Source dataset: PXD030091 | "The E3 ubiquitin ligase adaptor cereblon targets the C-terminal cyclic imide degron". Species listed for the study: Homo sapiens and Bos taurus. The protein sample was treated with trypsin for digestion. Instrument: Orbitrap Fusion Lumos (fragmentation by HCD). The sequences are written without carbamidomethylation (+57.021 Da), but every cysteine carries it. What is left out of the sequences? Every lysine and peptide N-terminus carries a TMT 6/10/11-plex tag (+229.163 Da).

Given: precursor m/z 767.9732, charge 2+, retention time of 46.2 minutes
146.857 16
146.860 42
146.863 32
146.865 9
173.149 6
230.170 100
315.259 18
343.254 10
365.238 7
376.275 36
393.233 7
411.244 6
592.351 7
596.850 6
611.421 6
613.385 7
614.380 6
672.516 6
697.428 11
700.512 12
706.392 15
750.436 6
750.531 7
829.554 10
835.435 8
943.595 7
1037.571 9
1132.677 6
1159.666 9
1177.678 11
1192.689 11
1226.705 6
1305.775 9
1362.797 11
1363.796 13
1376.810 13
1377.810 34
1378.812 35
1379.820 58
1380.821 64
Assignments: 376.275: y1 +K, 592.351: y3 +SE, 706.392: y4 +N, 835.435: y5 +E, 1192.689: y6 +K, 596.850: y6++, 343.254: b1 +I, 700.512: b2 +K, 829.554: b3 +E, 943.595: b4 +N, 1159.666: b6 +SE, 315.259: a1, 672.516: a2, 230.170: cleaved tag
Candidate peptides:
- IKENSEK: high
PTMs: only the fixed ones; Chemical formula: C59[13C]12H122N13[15N]3O20; Theoretical neutral mass: 1533.9335 Da; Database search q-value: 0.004; Residues the ladder does not order: S5-E6